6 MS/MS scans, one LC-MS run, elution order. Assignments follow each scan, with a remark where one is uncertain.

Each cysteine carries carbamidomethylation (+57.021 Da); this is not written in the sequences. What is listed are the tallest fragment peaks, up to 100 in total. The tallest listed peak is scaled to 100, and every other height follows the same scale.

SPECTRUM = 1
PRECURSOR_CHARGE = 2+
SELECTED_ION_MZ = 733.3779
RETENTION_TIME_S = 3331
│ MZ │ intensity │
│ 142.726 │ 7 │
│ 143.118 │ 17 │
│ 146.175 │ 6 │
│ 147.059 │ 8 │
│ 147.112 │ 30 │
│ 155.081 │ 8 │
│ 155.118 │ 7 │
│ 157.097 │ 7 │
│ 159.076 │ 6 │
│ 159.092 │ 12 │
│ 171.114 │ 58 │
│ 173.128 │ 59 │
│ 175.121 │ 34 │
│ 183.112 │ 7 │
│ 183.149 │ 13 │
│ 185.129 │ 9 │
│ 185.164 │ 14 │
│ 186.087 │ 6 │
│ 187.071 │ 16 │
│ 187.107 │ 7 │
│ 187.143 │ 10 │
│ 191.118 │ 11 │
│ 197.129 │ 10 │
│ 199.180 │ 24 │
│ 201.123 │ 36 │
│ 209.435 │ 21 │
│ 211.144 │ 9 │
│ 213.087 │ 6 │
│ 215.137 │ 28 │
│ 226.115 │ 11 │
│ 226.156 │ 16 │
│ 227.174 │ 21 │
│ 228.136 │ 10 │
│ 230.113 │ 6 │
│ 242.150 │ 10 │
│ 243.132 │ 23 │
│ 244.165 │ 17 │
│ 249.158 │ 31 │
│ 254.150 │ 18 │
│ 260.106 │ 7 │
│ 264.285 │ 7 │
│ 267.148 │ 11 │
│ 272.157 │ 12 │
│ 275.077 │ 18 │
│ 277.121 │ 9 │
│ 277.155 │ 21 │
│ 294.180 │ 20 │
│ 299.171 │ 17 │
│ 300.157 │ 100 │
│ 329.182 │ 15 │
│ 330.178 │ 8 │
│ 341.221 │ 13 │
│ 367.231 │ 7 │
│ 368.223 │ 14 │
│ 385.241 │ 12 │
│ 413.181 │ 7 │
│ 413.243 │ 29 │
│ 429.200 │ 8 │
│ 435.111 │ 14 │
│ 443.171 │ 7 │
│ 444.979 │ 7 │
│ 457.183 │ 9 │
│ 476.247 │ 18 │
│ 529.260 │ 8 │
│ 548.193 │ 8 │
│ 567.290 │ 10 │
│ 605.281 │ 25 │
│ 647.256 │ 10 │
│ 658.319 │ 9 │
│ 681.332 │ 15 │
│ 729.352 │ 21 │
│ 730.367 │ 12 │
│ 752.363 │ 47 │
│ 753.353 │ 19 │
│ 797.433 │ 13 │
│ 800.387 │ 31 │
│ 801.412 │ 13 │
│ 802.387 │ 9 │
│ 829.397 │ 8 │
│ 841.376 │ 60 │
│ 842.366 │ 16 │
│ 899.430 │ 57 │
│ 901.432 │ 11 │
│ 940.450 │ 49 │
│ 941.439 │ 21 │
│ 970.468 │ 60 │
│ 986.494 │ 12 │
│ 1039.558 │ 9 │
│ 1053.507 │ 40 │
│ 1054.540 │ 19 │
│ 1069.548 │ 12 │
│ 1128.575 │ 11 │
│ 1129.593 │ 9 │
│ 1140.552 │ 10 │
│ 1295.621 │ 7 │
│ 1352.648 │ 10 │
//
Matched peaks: 147.112 y1, 294.180 y2, 567.290 y4, 681.332 y5, 841.376 y6, 940.450 y7, 1053.507 y8, 1352.648 y11, 171.114 b2, 300.157 b3, 413.243 b4, 277.155 y2-NH3, 143.118 a2, 272.157 a3, 385.241 a4, 435.111 internal CNC, 548.193 internal CNCI
Proposed sequence: IGQ[Deamidated]LLVCNCIFK
Match confidence: 0.99
Other contenders: none close

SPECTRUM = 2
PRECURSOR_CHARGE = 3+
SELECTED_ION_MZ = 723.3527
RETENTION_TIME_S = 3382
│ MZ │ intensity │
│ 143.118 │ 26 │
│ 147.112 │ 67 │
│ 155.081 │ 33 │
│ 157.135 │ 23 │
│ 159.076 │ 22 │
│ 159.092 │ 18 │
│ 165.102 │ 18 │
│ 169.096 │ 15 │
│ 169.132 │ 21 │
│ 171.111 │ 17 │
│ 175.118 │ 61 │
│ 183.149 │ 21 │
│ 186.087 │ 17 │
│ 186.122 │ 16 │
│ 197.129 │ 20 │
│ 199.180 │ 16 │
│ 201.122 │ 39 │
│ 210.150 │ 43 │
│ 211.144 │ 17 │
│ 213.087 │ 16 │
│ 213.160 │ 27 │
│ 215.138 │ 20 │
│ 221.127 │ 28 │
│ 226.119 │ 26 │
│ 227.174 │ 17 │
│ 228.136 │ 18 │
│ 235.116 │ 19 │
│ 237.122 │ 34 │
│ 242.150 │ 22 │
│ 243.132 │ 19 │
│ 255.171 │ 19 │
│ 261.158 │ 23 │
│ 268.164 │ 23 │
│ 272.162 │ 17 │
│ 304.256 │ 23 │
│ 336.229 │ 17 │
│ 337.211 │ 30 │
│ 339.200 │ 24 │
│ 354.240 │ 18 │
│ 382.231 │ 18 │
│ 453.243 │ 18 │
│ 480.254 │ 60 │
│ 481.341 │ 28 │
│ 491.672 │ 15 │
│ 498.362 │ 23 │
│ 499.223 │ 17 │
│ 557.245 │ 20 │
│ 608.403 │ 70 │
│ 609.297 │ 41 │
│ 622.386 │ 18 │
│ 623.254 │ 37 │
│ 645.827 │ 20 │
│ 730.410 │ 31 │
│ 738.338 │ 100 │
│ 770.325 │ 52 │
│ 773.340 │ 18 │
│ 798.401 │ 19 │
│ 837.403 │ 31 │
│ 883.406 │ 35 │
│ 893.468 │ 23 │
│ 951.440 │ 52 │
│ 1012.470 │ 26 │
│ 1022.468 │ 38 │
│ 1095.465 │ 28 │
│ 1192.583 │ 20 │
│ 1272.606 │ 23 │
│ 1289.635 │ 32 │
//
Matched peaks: 175.118 y1, 480.254 y4, 609.297 y5, 738.338 y6, 837.403 y7, 951.440 y8, 1022.468 y9, 1192.583 y11, 1289.635 y12, 159.076 b2, 272.162 b3, 1272.606 y12-NH3, 242.150 internal GLA, 268.164 internal PGL, 339.200 internal PGLA, 453.243 internal PGLAN
Proposed sequence: SALSCCVVPGLANVEEYAAR selected as M+2
Match confidence: 0.99
Other contenders: none close

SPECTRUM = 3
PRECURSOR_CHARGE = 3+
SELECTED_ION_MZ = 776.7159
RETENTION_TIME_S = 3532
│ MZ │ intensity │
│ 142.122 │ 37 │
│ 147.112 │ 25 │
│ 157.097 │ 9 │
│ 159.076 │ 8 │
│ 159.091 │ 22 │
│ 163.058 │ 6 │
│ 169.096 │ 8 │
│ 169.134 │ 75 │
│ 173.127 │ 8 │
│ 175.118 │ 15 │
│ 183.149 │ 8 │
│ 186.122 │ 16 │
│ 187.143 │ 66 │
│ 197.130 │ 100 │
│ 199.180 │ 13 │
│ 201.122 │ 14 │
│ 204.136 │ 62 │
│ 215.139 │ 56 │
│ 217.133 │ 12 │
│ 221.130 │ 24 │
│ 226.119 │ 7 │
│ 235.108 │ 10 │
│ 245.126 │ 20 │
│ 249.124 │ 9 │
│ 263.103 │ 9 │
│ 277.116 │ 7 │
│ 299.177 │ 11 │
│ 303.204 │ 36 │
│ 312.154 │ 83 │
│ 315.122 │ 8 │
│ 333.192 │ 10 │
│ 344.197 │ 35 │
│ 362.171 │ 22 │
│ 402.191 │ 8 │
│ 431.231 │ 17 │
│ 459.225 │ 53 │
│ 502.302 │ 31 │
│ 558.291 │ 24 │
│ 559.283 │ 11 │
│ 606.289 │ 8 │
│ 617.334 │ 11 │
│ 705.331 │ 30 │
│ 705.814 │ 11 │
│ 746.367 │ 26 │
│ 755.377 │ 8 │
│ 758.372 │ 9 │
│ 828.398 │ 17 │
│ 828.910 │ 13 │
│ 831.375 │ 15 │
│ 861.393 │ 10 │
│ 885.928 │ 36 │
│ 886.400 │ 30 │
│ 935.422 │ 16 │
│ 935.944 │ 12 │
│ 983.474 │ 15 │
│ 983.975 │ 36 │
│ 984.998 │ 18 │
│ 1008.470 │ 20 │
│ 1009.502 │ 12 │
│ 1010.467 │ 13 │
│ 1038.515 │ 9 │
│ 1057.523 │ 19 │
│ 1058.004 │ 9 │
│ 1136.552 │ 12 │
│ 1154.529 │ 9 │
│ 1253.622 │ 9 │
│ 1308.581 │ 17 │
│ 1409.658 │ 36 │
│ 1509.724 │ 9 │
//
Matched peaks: 147.112 y1, 204.136 y2, 303.204 y3, 502.302 y5, 617.334 y6, 746.367 y7, 861.393 y8, 1008.470 y9, 1136.552 y10, 1308.581 y12, 1409.658 y13, 705.331 y13^2, 828.398 y15^2, 885.928 y16^2, 983.975 y18^2, 1057.523 y19^2, 215.139 b2, 186.122 y2-H2O, 197.130 b2-H2O, 344.197 b3-H2O, 187.143 a2, 157.097 internal VG, 159.076 internal TG, 173.127 internal VT-CO, 201.122 internal VT, 221.130 internal TF-CO, 235.108 internal DF-CO, 249.124 internal TF, 263.103 internal DF, 312.154 internal PVD, 362.171 internal VDF, 459.225 internal FPVD, 558.291 internal PVDFV
Proposed sequence: ITFPVDFVTGDKFDEN[Deamidated]AQVGK
Match confidence: 0.98
Other contenders: none close

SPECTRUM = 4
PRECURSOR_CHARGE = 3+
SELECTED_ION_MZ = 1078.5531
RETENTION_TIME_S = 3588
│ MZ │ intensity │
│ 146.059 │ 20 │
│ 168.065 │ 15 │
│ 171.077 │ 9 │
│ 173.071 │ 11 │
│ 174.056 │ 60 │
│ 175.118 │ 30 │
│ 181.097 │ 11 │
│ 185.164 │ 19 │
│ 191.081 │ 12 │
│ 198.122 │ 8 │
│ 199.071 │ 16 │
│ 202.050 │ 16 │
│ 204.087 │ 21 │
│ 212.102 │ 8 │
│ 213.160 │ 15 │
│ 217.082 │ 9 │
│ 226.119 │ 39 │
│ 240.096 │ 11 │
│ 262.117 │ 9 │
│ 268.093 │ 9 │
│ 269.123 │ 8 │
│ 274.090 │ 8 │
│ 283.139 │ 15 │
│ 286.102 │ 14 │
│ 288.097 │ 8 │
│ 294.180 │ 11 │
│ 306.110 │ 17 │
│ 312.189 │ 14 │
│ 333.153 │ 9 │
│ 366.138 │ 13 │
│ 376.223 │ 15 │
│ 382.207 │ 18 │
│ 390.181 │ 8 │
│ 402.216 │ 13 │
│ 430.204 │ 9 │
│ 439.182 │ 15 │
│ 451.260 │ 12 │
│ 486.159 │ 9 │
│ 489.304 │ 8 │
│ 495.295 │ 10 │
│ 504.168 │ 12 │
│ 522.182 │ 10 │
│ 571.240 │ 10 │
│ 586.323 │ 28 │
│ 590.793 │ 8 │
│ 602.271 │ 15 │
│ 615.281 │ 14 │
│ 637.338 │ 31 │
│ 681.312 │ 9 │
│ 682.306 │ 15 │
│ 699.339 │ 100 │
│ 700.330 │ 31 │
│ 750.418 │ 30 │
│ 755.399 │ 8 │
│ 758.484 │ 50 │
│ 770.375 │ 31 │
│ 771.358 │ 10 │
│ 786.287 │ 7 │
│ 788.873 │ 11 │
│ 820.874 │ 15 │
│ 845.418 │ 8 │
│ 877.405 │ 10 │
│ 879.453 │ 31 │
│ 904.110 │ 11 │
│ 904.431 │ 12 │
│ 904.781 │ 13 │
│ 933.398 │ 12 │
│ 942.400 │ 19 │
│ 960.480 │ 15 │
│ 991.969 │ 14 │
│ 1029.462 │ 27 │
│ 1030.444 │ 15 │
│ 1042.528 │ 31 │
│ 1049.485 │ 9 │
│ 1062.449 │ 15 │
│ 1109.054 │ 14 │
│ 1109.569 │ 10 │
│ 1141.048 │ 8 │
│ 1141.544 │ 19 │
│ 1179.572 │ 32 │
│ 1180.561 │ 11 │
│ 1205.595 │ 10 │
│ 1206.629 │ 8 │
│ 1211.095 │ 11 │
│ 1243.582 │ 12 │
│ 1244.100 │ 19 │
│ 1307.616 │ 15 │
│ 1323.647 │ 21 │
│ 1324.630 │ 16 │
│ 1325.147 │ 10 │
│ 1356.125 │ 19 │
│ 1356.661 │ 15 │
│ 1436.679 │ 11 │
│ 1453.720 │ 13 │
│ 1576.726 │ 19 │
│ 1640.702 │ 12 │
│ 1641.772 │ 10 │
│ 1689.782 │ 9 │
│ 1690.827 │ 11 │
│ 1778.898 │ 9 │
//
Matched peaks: 602.271 y5, 699.339 y6, 770.375 y7, 942.400 y9, 1029.462 y10, 1356.661 y13, 1453.720 y14, 1641.772 y16, 213.160 b2, 376.223 b3, 489.304 b4, 758.484 b6, 1778.898 b15, 681.312 y6-H2O, 682.306 y6-NH3, 1436.679 y14-NH3, 185.164 a2, 294.180 internal PPV, 312.189 internal PTL, 439.182 internal PPED
Proposed sequence: LVYLLRPPVESYCSTPTLLSGDAPPEDNK selected as M+2
Match confidence: 0.90
Other contenders: none close

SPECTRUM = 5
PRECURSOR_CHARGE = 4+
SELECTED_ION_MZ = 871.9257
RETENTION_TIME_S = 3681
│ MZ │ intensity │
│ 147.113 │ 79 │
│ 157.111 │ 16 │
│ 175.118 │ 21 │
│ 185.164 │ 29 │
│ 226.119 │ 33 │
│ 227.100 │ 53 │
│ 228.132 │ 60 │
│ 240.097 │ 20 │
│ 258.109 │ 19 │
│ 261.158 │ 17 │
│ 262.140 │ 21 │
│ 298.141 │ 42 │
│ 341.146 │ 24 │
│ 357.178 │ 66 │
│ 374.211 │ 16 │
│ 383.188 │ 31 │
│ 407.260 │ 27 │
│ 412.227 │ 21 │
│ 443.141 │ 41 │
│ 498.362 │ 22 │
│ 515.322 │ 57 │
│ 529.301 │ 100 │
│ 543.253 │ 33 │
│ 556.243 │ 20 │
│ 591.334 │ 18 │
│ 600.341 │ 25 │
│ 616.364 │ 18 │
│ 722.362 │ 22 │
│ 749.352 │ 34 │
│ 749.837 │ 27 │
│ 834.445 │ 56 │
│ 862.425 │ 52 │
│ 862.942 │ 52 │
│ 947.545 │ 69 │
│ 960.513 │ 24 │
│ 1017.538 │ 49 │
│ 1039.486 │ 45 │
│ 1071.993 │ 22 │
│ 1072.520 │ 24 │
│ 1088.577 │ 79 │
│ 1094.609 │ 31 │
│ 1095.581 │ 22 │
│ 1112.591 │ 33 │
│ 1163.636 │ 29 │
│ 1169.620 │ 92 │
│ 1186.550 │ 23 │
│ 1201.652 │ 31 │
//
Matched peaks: 147.113 y1, 262.140 y2, 529.301 y5, 600.341 y6, 749.352 y13^2, 834.445 b7, 947.545 b8, 1094.609 b9, 591.334 b10^2, 1186.550 y21-NH3^2, 1163.636 b10-H2O, 185.164 a2, 226.119 internal APG, 298.141 internal PEA, 357.178 internal DQL
Proposed sequence: VIQLHDQLFSCPEALFSPCHM[Oxidation]NLEAPGIDK selected as M+2
Match confidence: 0.80
Other contenders: VIQLHDQLFSCPEALFSPCHM[Oxidation]N[Deamidated]LEAPGIDK selected as M+1 0.05; something unlisted 0.15
A deamidated peptide is hard to tell from a heavier isotope of the unmodified one.

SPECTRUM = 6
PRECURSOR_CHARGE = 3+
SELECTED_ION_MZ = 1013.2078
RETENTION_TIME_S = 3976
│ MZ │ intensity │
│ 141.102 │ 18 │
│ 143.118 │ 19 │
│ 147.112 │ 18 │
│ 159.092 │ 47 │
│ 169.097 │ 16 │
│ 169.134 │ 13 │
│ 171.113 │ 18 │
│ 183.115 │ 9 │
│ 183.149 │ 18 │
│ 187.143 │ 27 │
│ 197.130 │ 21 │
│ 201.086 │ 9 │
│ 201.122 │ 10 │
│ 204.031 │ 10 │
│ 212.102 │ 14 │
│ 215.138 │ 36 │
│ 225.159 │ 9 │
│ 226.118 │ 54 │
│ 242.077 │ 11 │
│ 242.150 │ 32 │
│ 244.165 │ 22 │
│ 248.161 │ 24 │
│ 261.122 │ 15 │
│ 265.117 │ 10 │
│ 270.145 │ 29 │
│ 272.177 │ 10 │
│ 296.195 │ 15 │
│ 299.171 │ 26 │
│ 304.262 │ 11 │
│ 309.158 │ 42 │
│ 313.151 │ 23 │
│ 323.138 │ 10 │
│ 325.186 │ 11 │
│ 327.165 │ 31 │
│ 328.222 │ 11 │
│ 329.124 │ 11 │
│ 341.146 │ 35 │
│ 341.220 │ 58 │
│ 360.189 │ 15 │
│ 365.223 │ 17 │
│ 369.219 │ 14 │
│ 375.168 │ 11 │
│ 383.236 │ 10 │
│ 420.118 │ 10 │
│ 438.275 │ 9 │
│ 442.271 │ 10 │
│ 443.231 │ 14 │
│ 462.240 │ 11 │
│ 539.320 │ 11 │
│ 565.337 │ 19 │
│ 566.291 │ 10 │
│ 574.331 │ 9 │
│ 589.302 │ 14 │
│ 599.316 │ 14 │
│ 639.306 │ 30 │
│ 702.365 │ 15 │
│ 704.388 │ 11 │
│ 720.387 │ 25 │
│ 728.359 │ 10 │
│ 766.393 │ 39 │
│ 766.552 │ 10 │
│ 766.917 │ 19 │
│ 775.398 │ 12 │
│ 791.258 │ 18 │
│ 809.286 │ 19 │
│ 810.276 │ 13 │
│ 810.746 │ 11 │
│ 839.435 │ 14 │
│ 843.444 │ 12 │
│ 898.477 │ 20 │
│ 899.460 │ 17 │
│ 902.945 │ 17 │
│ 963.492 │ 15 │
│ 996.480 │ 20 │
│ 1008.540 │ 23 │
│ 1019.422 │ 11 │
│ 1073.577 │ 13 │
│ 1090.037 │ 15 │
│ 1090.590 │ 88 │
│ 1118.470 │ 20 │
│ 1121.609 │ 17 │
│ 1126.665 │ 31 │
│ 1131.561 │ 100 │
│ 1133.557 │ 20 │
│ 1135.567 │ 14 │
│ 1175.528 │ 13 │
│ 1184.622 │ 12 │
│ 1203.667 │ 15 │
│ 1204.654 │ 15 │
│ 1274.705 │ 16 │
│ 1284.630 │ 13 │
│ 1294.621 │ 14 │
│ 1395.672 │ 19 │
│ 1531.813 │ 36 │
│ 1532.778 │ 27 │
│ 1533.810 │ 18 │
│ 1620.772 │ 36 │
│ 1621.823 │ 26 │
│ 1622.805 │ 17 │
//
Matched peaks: 147.112 y1, 244.165 y2, 341.220 y3, 171.113 y3^2, 442.271 y4, 775.398 y7, 963.492 y9, 1131.561 y11, 566.291 y11^2, 1294.621 y12, 1395.672 y13, 1620.772 y15, 215.138 b2, 328.222 b3, 720.387 b6, 639.306 y12-NH3^2, 197.130 b2-H2O, 438.275 b4-H2O, 539.320 b5-H2O, 187.143 a2, 296.195 internal PVV, 327.165 internal PQT, 360.189 internal YPV
Proposed sequence: TLLQTYPVVSVTLPQTYPASTMTTTPPK selected as M+2
Match confidence: 0.90
Other contenders: none close

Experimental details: The sample was obtained from Homo sapiens. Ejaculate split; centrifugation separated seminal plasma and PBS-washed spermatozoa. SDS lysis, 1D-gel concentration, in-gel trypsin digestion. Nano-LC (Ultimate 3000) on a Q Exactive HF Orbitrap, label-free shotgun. Recorded for this sample: material: spermatozoa; clinical group: healthy normozoospermic fertile. Digestion enzyme: trypsin. The instrument used was Q Exactive HF.